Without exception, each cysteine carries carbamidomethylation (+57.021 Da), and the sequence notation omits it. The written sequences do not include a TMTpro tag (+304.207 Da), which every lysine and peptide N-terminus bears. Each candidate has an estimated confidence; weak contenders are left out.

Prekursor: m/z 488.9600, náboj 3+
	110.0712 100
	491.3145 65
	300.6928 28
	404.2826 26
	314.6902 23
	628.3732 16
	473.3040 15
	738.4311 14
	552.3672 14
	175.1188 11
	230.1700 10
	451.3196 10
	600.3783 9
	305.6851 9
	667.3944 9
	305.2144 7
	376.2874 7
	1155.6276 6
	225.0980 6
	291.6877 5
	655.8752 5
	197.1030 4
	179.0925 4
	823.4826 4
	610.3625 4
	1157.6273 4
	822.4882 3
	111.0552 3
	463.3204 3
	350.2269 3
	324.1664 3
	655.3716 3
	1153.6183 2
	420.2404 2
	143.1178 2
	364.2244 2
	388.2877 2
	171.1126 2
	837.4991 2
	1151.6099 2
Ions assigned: 451.3196 [y1], 552.3672 [y2], 667.3944 [y3], 738.4311 [y4], 837.4991 [y5], 404.2826 [b1], 491.3145 [b2], 628.3732 [b3], 314.6902 [b3 2+], 364.2244 [b4 2+], 473.3040 [b2-H2O], 610.3625 [b3-H2O], 305.6851 [b3-H2O 2+], 376.2874 [a1], 463.3204 [a2], 600.3783 [a3], 143.1178 [int VA-CO], 171.1126 [int VA], 197.1030 [int SH-CO], 225.0980 [int SH], 324.1664 [int SHV], 110.0712 [H immonium], 305.2144 [intact tag]
Rank 1: VSHVADTK (very high, 99%)
Modified residues: only the fixed ones
Calculated monoisotopic mass: 1463.8593 Da
Explained intensity: 78%
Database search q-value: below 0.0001
From protein: Melanoma-associated antigen D2 (MAGED2, Q9UNF1)
Protein's organism: Homo sapiens
Residues whose order the peaks leave open: none

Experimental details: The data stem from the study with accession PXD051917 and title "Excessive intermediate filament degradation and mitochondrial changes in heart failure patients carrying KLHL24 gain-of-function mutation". Sample from Homo sapiens. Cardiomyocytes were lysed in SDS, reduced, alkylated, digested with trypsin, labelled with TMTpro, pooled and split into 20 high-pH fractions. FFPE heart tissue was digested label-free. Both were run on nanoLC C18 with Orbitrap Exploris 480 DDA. For digestion, trypsin was used. Which instrument and fragmentation? Orbitrap Exploris 480 and HCD.